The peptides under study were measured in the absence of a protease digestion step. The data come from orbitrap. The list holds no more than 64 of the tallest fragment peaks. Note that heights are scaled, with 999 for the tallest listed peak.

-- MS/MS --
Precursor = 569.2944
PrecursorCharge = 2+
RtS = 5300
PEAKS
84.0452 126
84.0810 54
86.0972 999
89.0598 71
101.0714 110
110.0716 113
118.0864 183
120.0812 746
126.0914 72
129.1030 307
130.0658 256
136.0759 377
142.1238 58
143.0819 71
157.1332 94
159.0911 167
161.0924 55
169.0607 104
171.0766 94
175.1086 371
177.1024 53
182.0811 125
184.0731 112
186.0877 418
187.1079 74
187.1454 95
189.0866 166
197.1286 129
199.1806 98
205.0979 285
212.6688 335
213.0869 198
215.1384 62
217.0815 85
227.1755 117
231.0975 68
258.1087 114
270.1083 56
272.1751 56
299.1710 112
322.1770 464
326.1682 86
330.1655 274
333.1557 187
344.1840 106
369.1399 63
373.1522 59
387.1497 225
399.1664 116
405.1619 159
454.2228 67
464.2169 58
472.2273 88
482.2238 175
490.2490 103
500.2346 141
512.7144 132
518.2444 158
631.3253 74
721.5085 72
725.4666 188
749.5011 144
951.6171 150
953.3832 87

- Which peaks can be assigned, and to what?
  118.0864 [y1], 175.1086 [y2], 322.1770 [y3], 189.0866 [b2], 405.1619 [b4], 518.2444 [b5], 631.3253 [b6], 171.0766 [b2-18], 258.1087 [b3-18], 387.1497 [b4-18], 500.2346 [b5-18], 161.0924 [a2], 490.2490 [a5], 299.1710 [internal-IGQ], 330.1655 [internal-SEL], 333.1557 [internal-GQF], 84.0452 [immonium E-18], 86.0972 [immonium L/I], 101.0714 [immonium Q], 120.0812 [immonium F]

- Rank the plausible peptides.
  STSELIGQFGV
Conf.: confident, 99%

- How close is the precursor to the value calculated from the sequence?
  m/z calculated: 569.2930. Resulting error: +2.5 ppm.

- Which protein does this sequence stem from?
  Endoplasmin (HSP90B1, P14625), residues 187 to 197.

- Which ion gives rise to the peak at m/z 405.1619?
  You are looking at b4 at m/z 405.1619, which corresponds to the first 4 residues (STSE), charge 1+.

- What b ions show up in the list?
  b2, b4, b5 and b6.